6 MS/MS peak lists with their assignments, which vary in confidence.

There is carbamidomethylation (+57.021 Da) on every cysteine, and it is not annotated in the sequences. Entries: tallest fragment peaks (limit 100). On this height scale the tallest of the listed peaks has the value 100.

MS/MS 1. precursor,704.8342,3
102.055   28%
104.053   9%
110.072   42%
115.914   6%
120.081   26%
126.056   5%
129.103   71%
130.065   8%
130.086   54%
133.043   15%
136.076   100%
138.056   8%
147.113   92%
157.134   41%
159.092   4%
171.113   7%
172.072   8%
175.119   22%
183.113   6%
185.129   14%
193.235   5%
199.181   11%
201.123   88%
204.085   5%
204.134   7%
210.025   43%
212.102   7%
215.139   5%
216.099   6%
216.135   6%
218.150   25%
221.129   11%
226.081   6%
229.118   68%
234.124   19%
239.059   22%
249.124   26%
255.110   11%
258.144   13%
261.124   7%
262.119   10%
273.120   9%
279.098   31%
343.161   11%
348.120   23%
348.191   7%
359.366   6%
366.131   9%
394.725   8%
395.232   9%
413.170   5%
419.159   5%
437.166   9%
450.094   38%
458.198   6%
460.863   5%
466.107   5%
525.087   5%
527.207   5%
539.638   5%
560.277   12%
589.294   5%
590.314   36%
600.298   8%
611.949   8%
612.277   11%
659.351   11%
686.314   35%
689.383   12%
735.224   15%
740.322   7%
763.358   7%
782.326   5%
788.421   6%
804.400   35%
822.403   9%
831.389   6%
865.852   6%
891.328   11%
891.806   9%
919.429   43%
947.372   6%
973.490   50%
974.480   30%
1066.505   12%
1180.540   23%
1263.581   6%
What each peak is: none made
Assignment: no peptide assigned

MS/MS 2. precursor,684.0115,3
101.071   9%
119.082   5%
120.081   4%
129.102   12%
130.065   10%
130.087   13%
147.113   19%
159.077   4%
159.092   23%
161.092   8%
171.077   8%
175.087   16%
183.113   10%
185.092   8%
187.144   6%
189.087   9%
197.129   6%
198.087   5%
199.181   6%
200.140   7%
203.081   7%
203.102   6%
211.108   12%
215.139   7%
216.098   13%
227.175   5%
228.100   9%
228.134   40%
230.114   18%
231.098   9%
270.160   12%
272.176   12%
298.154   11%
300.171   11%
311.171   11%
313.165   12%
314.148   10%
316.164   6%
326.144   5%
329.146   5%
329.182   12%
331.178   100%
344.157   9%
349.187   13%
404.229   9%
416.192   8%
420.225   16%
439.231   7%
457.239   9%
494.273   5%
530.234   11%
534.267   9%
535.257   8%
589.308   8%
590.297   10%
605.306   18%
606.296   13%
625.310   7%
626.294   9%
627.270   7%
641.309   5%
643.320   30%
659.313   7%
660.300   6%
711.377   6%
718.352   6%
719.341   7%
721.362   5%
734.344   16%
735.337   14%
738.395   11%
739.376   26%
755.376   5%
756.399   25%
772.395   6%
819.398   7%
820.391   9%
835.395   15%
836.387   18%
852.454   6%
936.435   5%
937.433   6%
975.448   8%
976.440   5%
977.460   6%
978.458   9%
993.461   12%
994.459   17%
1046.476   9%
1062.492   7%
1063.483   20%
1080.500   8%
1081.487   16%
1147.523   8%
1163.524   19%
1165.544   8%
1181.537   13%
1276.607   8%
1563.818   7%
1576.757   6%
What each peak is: none made
Assignment: unknown

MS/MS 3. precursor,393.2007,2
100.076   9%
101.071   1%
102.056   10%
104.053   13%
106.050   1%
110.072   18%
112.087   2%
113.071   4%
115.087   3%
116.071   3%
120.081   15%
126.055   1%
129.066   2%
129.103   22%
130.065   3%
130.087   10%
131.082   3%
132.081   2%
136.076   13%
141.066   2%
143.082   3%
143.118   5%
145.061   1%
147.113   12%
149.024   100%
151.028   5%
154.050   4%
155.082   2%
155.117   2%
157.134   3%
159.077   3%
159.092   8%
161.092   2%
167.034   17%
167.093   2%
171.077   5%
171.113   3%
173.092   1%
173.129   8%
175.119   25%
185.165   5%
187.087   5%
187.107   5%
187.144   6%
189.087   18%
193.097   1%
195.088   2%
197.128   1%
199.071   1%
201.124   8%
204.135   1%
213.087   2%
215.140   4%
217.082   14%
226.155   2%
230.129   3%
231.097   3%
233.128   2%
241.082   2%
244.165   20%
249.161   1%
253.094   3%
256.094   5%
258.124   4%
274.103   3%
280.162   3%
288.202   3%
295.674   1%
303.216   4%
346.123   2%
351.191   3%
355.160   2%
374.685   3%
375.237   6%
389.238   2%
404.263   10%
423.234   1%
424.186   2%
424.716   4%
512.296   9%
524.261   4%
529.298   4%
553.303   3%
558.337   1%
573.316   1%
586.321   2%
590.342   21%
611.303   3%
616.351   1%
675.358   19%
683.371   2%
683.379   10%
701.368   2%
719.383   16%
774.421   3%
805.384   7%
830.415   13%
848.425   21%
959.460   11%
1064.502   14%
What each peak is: none made
Assignment: no confident match

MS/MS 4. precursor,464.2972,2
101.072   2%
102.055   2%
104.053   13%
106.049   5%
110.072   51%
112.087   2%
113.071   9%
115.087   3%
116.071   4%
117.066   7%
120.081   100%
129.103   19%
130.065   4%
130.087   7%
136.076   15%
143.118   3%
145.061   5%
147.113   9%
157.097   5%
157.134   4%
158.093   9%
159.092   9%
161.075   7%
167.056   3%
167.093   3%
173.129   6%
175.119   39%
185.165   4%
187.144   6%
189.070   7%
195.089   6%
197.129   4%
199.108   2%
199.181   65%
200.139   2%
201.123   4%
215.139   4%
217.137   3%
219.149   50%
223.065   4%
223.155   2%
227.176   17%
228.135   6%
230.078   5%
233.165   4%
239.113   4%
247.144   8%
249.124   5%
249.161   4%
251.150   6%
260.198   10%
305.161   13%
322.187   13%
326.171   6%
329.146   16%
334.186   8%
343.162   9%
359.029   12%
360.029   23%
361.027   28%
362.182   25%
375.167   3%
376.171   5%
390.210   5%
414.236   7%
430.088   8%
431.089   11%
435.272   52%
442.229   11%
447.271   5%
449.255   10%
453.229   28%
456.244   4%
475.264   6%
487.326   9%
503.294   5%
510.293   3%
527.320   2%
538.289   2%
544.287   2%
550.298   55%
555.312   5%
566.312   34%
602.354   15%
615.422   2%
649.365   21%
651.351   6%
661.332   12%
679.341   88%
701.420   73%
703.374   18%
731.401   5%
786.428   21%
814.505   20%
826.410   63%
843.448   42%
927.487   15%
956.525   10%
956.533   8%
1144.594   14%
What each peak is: y1-H2O+ (129.10), y1-NH3+ (130.09), y1+ (147.11), a2+ (199.18), b2+ (227.18), y2+ (260.20), y4+ (487.33), a5+ (527.32), b5-NH3+ (538.29), b5+ (555.31), y5+ (602.35), y6+ (701.42), y7+ (814.51)
Assignment: LLVDNLLK (95%)

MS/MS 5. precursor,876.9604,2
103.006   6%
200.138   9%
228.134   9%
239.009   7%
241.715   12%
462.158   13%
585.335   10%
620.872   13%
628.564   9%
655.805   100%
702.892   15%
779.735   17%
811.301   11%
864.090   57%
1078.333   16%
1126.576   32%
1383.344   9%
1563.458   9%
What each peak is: a2+ (200.14), b2+ (228.13), y10+ (1126.58)
Assignment: LNATNIFGADLSEIFK (60%)

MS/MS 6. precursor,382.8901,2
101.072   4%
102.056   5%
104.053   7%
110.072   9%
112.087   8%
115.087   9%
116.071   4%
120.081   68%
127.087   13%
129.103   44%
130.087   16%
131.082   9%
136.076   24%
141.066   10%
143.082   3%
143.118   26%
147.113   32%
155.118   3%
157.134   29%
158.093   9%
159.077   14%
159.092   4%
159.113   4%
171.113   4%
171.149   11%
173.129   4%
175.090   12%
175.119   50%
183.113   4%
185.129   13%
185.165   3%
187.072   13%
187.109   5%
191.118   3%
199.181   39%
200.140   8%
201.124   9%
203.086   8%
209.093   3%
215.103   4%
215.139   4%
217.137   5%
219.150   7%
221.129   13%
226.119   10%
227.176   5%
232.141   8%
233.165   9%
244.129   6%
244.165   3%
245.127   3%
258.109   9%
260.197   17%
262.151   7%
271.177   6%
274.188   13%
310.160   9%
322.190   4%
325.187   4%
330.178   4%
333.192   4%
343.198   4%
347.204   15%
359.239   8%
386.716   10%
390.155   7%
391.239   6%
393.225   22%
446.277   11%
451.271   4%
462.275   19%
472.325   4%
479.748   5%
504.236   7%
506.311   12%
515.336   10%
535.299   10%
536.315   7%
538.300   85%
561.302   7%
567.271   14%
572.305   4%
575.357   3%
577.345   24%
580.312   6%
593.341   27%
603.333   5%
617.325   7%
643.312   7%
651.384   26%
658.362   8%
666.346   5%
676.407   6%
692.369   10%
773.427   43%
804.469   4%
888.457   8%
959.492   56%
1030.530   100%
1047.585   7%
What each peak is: none made
Assignment: not identified

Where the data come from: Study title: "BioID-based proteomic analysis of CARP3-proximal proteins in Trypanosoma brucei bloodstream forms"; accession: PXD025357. Sample source (organism): Trypanosoma brucei. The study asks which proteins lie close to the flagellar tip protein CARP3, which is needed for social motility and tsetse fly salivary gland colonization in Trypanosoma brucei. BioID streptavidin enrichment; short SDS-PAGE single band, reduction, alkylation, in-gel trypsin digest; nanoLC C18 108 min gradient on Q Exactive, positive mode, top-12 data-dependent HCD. Proteins were digested with trypsin. The mass spectrometer was Q Exactive. The software merged each recognised isotope cluster into one peak at charge 1.